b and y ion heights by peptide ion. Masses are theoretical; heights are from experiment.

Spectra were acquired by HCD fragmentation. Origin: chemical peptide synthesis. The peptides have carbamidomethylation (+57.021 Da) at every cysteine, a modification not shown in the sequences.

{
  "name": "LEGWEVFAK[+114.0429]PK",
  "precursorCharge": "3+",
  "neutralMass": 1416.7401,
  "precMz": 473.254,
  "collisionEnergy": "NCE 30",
  "peaks": {"147.11": [6, "y_1"],"243.13": [22, "b_2"],"244.17": [82, "y_2"],"279.17": [3, "y_4^2"],"300.16": [10, "b_3"],"352.71": [18, "y_5^2"],"486.23": [13, "b_4"],"486.30": [53, "y_3"],"557.34": [95, "y_4"],"615.28": [41, "b_5"],"704.41": [100, "y_5"],"714.35": [14, "b_6"],"803.48": [15, "y_6"],"861.41": [2, "b_7"],"932.52": [7, "y_7"]}
}

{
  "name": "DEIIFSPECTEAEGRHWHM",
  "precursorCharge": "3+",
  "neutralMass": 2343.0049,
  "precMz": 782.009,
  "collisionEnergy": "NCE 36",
  "peaks": {"150.06": [4, "y_1"],"245.08": [100, "b_2"],"287.12": [25, "y_2"],"358.16": [43, "b_3"],"471.24": [5, "b_4"],"473.20": [6, "y_3"],"610.26": [3, "y_4"],"707.29": [6, "y_11^2"],"766.36": [2, "y_5"],"771.81": [3, "y_12^2"],"820.34": [32, "y_13^2"],"823.38": [8, "y_6"],"863.86": [18, "y_14^2"],"937.39": [12, "y_15^2"],"952.42": [4, "y_7"],"993.93": [4, "y_16^2"],"1023.46": [6, "y_8"],"1152.50": [3, "y_9"],"1253.55": [4, "y_10"],"1413.58": [1, "y_11"]}
}

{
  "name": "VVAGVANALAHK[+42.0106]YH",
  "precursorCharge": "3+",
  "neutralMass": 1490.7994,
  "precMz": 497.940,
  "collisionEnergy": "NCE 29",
  "peaks": {"156.08": [23, "y_1"],"199.14": [41, "b_2"],"270.18": [4, "b_3"],"319.14": [7, "y_2"],"327.20": [3, "b_4"],"405.72": [3, "y_6^2"],"441.24": [4, "y_7^2"],"489.25": [11, "y_3"],"498.26": [16, "y_8^2"],"533.78": [32, "y_9^2"],"583.31": [10, "y_10^2"],"611.82": [28, "y_11^2"],"626.30": [19, "y_4"],"647.34": [100, "y_12^2"],"696.87": [8, "y_13^2"],"697.34": [32, "y_5"],"810.43": [22, "y_6"],"881.46": [13, "y_7"],"995.51": [16, "y_8"],"1066.54": [12, "y_9"]}
}

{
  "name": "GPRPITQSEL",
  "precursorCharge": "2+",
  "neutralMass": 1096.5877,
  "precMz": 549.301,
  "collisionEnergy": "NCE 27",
  "peaks": {"132.10": [34, "y_1"],"261.14": [12, "y_2"],"311.18": [15, "b_3"],"311.69": [6, "b_6^2"],"348.18": [20, "y_3"],"375.72": [20, "b_7^2"],"419.23": [45, "b_8^2"],"483.75": [39, "b_9^2"],"521.32": [51, "b_5"],"622.37": [35, "b_6"],"750.43": [100, "b_7"],"787.42": [10, "y_7"],"837.46": [63, "b_8"],"966.50": [68, "b_9"]}
}

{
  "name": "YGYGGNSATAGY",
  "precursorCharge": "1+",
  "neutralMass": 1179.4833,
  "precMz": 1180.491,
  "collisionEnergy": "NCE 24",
  "peaks": {"384.16": [1, "b_3"],"411.19": [4, "y_4"],"482.22": [3, "y_5"],"498.20": [2, "b_5"],"569.26": [6, "y_6"],"612.24": [19, "b_6"],"683.30": [8, "y_7"],"699.27": [17, "b_7"],"740.32": [12, "y_8"],"770.31": [45, "b_8"],"797.34": [29, "y_9"],"871.36": [54, "b_9"],"942.40": [100, "b_10"],"960.41": [25, "y_10"],"999.42": [38, "b_11"],"1017.43": [9, "y_11"]}
}

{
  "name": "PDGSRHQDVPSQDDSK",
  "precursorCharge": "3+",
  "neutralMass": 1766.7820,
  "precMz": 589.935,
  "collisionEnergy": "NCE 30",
  "peaks": {"147.11": [4, "y_1"],"213.09": [11, "b_2"],"234.14": [34, "y_2"],"349.17": [9, "y_3"],"388.67": [30, "y_7^2"],"389.68": [11, "b_7^2"],"447.20": [100, "b_8^2"],"464.20": [4, "y_4"],"496.73": [58, "b_9^2"],"650.30": [9, "b_6"],"679.29": [9, "y_6"],"710.32": [8, "b_13^2"],"767.83": [34, "b_14^2"],"776.34": [85, "y_7"],"778.36": [43, "b_7"],"835.87": [51, "y_15^2"],"875.41": [13, "y_8"],"893.39": [11, "b_8"],"990.44": [6, "y_9"],"992.45": [23, "b_9"]}
}

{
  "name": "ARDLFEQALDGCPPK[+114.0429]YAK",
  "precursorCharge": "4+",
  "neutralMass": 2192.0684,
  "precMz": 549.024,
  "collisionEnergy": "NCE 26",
  "peaks": {"147.11": [10, "y_1"],"218.15": [4, "y_2"],"302.17": [3, "b_5^2"],"343.17": [3, "b_3"],"360.71": [2, "y_5^2"],"366.69": [15, "b_6^2"],"381.21": [6, "y_3"],"409.23": [41, "y_6^2"],"421.54": [6, "y_10^3"],"430.72": [14, "b_7^2"],"445.22": [2, "y_11^3"],"456.26": [33, "b_4"],"466.24": [14, "b_8^2"],"517.76": [7, "y_8^2"],"575.27": [16, "y_9^2"],"580.29": [3, "b_10^2"],"603.32": [55, "b_5"],"631.81": [28, "y_10^2"],"667.33": [26, "y_11^2"],"720.40": [18, "y_5"],"731.36": [14, "y_12^2"],"732.37": [46, "b_6"],"817.46": [100, "y_6"],"860.43": [14, "b_7"],"931.46": [14, "b_8"],"977.49": [4, "y_7"],"1034.51": [9, "y_8"],"1149.54": [9, "y_9"]}
}

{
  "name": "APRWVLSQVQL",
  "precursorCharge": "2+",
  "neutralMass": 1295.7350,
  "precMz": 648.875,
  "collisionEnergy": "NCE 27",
  "peaks": {"132.10": [9, "y_1"],"260.16": [37, "y_2"],"325.20": [3, "b_3"],"359.23": [12, "y_3"],"362.22": [2, "b_6^2"],"405.73": [3, "b_7^2"],"469.76": [35, "b_8^2"],"511.28": [5, "b_4"],"519.30": [29, "b_9^2"],"574.32": [7, "y_5"],"583.33": [21, "b_10^2"],"610.35": [19, "b_5"],"687.40": [2, "y_6"],"723.43": [40, "b_6"],"810.46": [15, "b_7"],"938.52": [83, "b_8"],"1037.59": [100, "b_9"],"1165.65": [5, "b_10"]}
}

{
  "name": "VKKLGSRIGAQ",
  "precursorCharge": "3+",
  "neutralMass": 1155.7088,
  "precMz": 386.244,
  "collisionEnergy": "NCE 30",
  "peaks": {"147.08": [74, "y_1"],"218.11": [7, "y_2"],"228.17": [32, "b_2"],"275.14": [4, "y_3"],"356.27": [6, "b_3"],"385.26": [14, "b_7^2"],"465.28": [23, "y_9^2"],"469.35": [9, "b_4"],"470.31": [45, "b_9^2"],"505.83": [100, "b_10^2"],"529.33": [46, "y_10^2"],"544.32": [3, "y_5"],"631.35": [4, "y_6"],"688.37": [28, "y_7"],"801.46": [45, "y_8"],"929.55": [10, "y_9"]}
}

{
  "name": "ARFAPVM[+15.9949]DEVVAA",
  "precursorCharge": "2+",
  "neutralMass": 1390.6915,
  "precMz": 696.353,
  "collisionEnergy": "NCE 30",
  "peaks": {"161.09": [25, "y_2"],"260.16": [11, "y_3"],"395.21": [7, "b_7^2"],"446.25": [7, "b_4"],"452.72": [26, "b_8^2"],"517.24": [100, "b_9^2"],"543.30": [2, "b_5"],"566.78": [57, "b_10^2"],"616.31": [13, "b_11^2"],"642.37": [12, "b_6"],"651.83": [4, "b_12^2"],"789.41": [16, "b_7"],"904.43": [9, "b_8"],"1033.48": [48, "b_9"],"1132.55": [65, "b_10"],"1231.61": [16, "b_11"]}
}

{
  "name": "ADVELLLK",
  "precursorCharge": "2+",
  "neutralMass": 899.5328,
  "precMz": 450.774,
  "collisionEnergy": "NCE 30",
  "peaks": {"147.11": [34, "y_1"],"187.07": [55, "b_2"],"260.20": [47, "y_2"],"286.14": [11, "b_3"],"357.74": [7, "y_6^2"],"373.28": [27, "y_3"],"415.18": [5, "b_4"],"486.36": [60, "y_4"],"528.27": [4, "b_5"],"615.41": [91, "y_5"],"641.35": [4, "b_6"],"714.48": [100, "y_6"],"754.43": [2, "b_7"],"829.50": [49, "y_7"]}
}